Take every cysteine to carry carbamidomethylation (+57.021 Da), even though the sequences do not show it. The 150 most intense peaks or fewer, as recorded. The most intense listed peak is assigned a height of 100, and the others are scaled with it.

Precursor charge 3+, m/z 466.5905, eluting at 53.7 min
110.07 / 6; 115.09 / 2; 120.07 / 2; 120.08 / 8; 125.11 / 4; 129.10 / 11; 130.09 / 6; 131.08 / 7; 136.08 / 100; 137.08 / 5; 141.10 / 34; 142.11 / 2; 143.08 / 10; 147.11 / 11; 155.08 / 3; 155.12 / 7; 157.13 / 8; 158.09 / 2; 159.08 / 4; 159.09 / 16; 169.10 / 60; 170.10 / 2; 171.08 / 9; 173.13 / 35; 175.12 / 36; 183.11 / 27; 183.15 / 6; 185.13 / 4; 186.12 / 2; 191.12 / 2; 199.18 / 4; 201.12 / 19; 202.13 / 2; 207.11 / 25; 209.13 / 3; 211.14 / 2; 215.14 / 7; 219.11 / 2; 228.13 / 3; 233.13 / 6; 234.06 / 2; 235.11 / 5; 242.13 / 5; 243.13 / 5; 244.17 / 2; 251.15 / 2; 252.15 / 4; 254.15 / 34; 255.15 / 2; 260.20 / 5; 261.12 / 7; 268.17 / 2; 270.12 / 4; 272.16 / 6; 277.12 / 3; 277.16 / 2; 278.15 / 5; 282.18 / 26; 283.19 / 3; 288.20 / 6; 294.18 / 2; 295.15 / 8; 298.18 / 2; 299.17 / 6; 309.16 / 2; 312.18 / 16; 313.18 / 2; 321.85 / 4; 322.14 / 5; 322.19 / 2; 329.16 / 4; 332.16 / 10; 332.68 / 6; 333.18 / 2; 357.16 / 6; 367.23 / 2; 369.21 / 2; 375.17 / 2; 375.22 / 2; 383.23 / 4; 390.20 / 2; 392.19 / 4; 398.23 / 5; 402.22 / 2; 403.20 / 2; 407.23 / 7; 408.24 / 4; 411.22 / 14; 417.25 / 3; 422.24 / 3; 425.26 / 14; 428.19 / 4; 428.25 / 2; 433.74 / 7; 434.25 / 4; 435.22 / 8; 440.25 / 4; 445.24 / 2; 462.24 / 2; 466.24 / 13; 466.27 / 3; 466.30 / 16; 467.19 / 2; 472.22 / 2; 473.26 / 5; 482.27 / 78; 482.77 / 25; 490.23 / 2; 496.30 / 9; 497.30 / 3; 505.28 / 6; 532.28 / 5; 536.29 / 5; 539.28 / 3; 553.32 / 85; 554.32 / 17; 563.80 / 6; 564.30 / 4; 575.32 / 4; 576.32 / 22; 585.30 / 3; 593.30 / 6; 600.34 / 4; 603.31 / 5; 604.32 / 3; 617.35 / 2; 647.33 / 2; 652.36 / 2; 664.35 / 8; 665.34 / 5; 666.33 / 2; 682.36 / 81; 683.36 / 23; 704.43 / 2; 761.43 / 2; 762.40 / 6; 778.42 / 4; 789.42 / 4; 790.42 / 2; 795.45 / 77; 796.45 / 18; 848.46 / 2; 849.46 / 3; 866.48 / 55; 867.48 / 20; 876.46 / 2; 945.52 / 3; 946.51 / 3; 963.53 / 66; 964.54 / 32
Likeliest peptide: LSAYPALEGALHR (confidence 99%)
Modified residues: none
Calculated monoisotopic mass: 1396.7463 Da
Share of listed intensity explained: 80%
Backbone bonds with an ion: 11 of 12
From protein: T-cell surface glycoprotein CD5 (CD5, P06127)
Observed mass: 1396.750 Da
Fragment assignments: 175.12 is y1; 312.18 is y2; 425.26 is y3; 496.30 is y4; 553.32 is y5; 277.16 is y5^2+; 682.36 is y6; 795.45 is y7; 398.23 is y7^2+; 866.48 is y8; 433.74 is y8^2+; 963.53 is y9; 482.27 is y9^2+; 563.80 is y10^2+; 201.12 is b2; 272.16 is b3; 435.22 is b4; 532.28 is b5; 603.31 is b6; 158.09 is y1-NH3; 295.15 is y2-NH3; 408.24 is y3-NH3; 536.29 is y5-NH3; 664.35 is y6-H2O; 332.68 is y6-H2O^2+; 778.42 is y7-NH3; 849.46 is y8-NH3; 945.52 is y9-H2O; 946.51 is y9-NH3; 473.26 is y9-H2O^2+; 183.11 is b2-H2O; 254.15 is b3-H2O; 585.30 is b6-H2O; 173.13 is a2; 244.17 is a3; 407.23 is a4; 575.32 is a6; 131.08 is internal SA-CO; 141.10 is internal PA-CO; 157.13 is internal AL-CO; 159.08 is internal SA; 169.10 is internal PA; 185.13 is internal AL; 207.11 is internal AY-CO; 215.14 is internal LE-CO; 233.13 is internal YP-CO; 235.11 is internal AY; 243.13 is internal LE; 251.15 is internal LH; 261.12 is internal YP; 282.18 is internal PAL; 322.14 is internal SAY; 322.19 is internal ALH; 332.16 is internal AYP; 403.20 is internal AYPA; 411.22 is internal PALE; 445.24 is internal YPAL; 539.28 is internal PALEGA; 110.07 is H immonium; 136.08 is Y immonium; 137.08 is Y immonium isotope; 142.11 is internal PA-CO isotope; 170.10 is internal PA isotope; 202.13 is b2 isotope; 255.15 is b3-H2O isotope; 283.19 is internal PAL isotope; 313.18 is y2 isotope; 333.18 is y6-H2O^2+ isotope; 434.25 is y8^2+ isotope; 482.77 is y9^2+ isotope; 497.30 is y4 isotope; 554.32 is y5 isotope; 564.30 is y10^2+ isotope; 604.32 is b6 isotope; 683.36 is y6 isotope; 796.45 is y7 isotope; 867.48 is y8 isotope; 964.54 is y9 isotope

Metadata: Species sampled: Homo sapiens. The sample: clinical group: histologically normal; time: adult; material: CD8+ T cells; extract: basic reversed-phase peptide fractionation; method: basic reversed-phase fractionation, LTQ Orbitrap Elite; fraction: 17. Fragmentation mode: HCD.